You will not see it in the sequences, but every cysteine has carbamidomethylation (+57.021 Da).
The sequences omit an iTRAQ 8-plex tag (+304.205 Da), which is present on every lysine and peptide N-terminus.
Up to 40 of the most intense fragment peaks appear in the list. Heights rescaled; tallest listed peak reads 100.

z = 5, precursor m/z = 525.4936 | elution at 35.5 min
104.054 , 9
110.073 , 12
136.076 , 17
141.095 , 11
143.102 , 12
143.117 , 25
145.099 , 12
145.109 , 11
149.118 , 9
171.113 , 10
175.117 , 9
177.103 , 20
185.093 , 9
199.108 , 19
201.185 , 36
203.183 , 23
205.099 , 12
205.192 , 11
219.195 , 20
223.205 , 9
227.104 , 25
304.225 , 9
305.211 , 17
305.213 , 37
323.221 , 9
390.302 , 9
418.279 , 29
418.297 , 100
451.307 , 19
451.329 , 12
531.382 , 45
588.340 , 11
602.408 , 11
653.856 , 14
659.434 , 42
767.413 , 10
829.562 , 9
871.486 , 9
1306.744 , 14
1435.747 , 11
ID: ILAGLGFDPEMQNRPTQK 0.90
PTMs: only the fixed ones | Formula: C102[13C]14H191N31[15N]2O33S | Theoretical neutral mass: 2622.4413 Da | Intensity explained: 41% | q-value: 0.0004 | Taxon: Felis catus | Observed mass: 2622.432 Da
Peak identities: {"imm(M)": 104.054, "cleaved tag": 305.211, "a1": 390.302, "b1": 418.297, "y1": 451.307, "b2": 531.382, "y7^2": 588.340, "b3": 602.408, "y8^2": 653.856, "b4": 659.434, "y8": 1306.744, "y9": 1435.747}

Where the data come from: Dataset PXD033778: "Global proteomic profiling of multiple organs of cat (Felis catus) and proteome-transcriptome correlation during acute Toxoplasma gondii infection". This one is from Felis catus. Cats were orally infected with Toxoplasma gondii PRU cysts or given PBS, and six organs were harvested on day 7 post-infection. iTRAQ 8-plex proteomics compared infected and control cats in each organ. Experimental condition: time: 7 days post-infection. Digest: trypsin. These spectra were measured on TripleTOF 5600.